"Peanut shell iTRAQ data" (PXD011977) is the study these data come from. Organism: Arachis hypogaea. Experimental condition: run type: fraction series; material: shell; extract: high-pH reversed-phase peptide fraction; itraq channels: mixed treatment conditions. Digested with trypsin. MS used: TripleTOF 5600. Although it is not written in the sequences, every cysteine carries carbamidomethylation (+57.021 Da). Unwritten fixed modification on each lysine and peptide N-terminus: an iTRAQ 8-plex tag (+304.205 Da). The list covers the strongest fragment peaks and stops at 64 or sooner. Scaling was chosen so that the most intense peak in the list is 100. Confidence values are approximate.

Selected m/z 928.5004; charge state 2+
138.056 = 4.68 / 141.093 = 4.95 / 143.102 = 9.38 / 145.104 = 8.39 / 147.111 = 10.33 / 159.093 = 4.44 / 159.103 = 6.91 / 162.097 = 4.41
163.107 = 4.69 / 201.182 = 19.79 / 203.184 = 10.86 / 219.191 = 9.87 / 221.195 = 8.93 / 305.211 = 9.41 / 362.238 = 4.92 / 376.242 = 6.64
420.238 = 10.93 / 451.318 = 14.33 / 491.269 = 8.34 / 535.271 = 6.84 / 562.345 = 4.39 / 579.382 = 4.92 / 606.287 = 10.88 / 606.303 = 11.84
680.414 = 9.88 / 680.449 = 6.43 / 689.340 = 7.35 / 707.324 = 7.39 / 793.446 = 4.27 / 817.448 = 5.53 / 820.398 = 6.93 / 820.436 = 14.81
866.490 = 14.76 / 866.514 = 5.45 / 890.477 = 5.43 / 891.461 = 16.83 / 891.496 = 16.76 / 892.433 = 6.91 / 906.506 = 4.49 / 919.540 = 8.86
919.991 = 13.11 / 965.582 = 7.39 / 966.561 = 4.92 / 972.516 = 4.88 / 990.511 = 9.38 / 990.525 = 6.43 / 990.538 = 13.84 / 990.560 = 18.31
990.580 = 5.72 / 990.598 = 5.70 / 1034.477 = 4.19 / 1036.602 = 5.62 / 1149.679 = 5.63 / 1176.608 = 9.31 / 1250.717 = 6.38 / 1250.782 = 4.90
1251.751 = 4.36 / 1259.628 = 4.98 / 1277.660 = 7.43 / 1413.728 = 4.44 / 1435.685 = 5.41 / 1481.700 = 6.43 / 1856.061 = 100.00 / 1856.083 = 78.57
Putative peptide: GEDTLAVWTQK
Estimated confidence: firm
Could also be: none close
Matched intensity: 31%
Cleavages seen: 10 of 10
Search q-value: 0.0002
Source protein: Amine oxidase (Ahy_B01g055824, A0A445AXA0)
Protein positions: 599-609
Measured neutral mass: 1854.986 Da
Residues whose order the peaks leave open: none
Annotation:
m/z 451.32: y1 +K
m/z 579.38: y2 +Q
m/z 680.41: y3 +T
m/z 866.51: y4 +W
m/z 965.58: y5 +V
m/z 1036.60: y6 +A
m/z 1149.68: y7 +L
m/z 1250.72: y8 +T
m/z 362.24: b1 +G
m/z 491.27: b2 +E
m/z 606.30: b3 +D
m/z 707.32: b4 +T
m/z 820.44: b5 +L
m/z 891.46: b6 +A
m/z 990.54: b7 +V
m/z 1176.61: b8 +W
m/z 1277.66: b9 +T
m/z 562.35: y2-NH3
m/z 689.34: b4-H2O
m/z 972.52: b7-H2O
m/z 1259.63: b9-H2O
m/z 919.54: precursor-H2O(2+)
m/z 919.99: precursor-NH3(2+)
m/z 159.09: Imm-W
m/z 305.21: cleaved tag